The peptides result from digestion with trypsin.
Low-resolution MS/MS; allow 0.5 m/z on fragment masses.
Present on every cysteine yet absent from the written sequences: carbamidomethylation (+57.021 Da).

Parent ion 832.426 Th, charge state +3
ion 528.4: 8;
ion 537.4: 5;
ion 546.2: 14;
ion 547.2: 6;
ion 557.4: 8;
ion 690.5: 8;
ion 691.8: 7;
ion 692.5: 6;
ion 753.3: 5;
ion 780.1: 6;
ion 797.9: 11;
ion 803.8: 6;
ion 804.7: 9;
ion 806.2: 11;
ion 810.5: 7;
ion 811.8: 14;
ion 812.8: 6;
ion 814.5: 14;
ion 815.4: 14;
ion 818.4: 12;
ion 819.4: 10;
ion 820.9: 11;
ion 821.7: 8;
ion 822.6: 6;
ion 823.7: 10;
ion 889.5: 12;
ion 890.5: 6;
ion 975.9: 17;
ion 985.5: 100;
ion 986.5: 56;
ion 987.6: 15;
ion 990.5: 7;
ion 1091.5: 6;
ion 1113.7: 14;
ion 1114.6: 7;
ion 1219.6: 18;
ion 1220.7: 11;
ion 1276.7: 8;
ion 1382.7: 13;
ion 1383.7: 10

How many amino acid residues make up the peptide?
It has 20 residues.

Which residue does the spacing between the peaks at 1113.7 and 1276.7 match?
It works out to 163.0, which fits tyrosine (Y) (residue mass 163.1).

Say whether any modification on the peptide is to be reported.
No.

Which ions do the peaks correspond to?
y4+ (546.2); y8+ (985.5); y9+ (1113.7); y9++ (557.4); y10+ (1276.7); y12++ (753.3); y13++ (803.8); b5+ (690.5); b6+ (818.4); b7+ (889.5); b8+ (990.5); b9+ (1091.5); b10+ (1219.6); b11+ (1382.7); b13++ (804.7); b16++ (975.9); y4-H2O+ (528.4); y4+ M+1 (547.2); b7+ M+1 (890.5); y8+ M+1 (986.5); y9+ M+1 (1114.6); b10+ M+1 (1220.7); b11+ M+1 (1383.7)

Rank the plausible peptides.
LRQYEQATTQYKPNIDELER (confidence 0.99)

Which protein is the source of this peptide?
Alpha-actinin, sarcomeric (CGI_10003110, K1RH58), residues 659 to 678.

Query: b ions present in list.
b5, b6, b7, b8, b9, b10, b11, b13 and b16.

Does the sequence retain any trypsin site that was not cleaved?
The enzyme failed to cut after R2, giving a count of 1.

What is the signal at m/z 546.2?
Identity of m/z 546.2: y4+ - the last 4 residues (ELER), charge 1+.